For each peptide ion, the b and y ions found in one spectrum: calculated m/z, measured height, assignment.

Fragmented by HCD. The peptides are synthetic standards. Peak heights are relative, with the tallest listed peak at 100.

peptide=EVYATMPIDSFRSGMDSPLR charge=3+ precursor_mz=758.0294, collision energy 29
175.119|2 [y1]
229.118|17 [b2]
392.182|6 [b3]
463.219|1 [b4]
472.288|19 [y4]
583.293|1 [y10^2]
626.809|13 [y11^2]
684.322|2 [y12^2]
789.391|100 [y14^2]
854.911|33 [y15^2]
905.444|49 [b8]
940.953|32 [y17^2]
1022.485|42 [y18^2]
1107.503|1 [b10]

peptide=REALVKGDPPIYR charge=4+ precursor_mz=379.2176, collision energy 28
175.119|16 [y1]
274.663|4 [y4^2]
338.182|59 [y2]
357.188|5 [b3]
377.732|8 [b7^2]
435.246|100 [b8^2]
451.266|42 [y3]
470.272|9 [b4]
483.772|56 [b9^2]
532.298|2 [b10^2]
548.319|20 [y4]
569.341|23 [b5]
645.372|2 [y5]
869.484|2 [b8]

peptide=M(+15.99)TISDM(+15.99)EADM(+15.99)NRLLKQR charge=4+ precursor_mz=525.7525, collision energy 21
249.090|28 [b2]
358.878|4 [y8^3]
362.174|10 [b3]
420.900|10 [y10^3]
431.272|1 [y3]
463.914|2 [y11^3]
512.926|15 [y12^3]
537.814|4 [y8^2]
551.268|18 [y13^3]
564.233|8 [b5]
580.279|100 [y14^3]
595.327|36 [y9^2]
617.973|94 [y15^3]
630.846|25 [y10^2]
651.656|25 [y16^3]
695.367|18 [y11^2]
711.269|3 [b6]
840.311|3 [b7]
869.914|6 [y14^2]